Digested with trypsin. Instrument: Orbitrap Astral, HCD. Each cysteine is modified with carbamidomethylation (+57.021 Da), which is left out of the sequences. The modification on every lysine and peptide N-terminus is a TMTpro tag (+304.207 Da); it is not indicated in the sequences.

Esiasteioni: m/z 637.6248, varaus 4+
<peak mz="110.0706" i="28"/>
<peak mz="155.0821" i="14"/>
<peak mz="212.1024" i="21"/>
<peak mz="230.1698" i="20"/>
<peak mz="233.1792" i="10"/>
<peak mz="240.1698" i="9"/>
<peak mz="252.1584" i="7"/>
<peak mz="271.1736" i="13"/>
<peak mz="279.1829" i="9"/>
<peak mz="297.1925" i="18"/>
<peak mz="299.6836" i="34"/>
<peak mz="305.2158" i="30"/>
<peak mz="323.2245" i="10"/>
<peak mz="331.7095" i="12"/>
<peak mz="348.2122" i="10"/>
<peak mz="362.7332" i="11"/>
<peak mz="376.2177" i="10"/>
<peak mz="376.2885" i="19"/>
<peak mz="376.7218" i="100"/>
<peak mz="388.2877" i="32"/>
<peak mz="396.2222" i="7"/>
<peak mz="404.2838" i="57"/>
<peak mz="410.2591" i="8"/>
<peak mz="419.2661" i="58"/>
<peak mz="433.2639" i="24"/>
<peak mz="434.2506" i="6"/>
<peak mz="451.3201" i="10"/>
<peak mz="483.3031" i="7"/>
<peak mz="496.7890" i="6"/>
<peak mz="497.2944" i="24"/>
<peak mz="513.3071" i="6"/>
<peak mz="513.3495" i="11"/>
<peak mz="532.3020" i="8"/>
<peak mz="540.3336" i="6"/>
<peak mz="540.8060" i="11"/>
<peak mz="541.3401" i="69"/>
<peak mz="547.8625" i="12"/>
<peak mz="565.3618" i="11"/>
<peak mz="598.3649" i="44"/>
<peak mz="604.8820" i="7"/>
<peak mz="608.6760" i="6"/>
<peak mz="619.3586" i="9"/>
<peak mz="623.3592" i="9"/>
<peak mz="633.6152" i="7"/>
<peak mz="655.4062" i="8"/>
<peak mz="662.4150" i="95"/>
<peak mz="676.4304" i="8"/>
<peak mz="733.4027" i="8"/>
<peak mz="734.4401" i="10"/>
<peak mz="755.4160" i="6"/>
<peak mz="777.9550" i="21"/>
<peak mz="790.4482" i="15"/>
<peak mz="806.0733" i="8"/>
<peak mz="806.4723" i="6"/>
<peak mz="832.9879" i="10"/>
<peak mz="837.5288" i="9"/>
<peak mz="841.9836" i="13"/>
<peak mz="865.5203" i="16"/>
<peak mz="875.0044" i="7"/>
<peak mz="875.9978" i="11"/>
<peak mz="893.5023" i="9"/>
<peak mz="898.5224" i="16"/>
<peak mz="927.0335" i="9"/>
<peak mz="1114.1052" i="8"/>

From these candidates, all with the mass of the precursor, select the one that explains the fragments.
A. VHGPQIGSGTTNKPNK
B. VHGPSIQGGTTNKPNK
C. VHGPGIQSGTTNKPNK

The answer is C. Per candidate, the matched b and y ions number 19 for A, 16 for B and 23 for C.

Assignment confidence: 0.99
Ions assigned: 110.0706 imm. H, 155.0821 int GP, 212.1024 int PN, 271.1736 b2^2, 299.6836 b3^2, 305.2158 tag ion, 331.7095 y3^2, 348.2122 b4^2, 376.2885 a1, 376.7218 b5^2, 396.2222 int PGIQ, 404.2838 b1, 433.2639 b6^2, 451.3201 y1, 497.2944 b7^2, 513.3495 a2, 532.3020 b8-NH3^2, 540.8060 b8^2, 541.3401 b2, 547.8625 y4^2, 565.3618 y2, 598.3649 b3, 604.8820 y5^2, 655.4062 y6^2, 662.4150 y3, 734.4401 y8^2, 777.9550 y9^2, 832.9879 y10-H2O^2, 837.5288 a6, 841.9836 y10^2, 865.5203 b6, 898.5224 y11^2, 927.0335 y12^2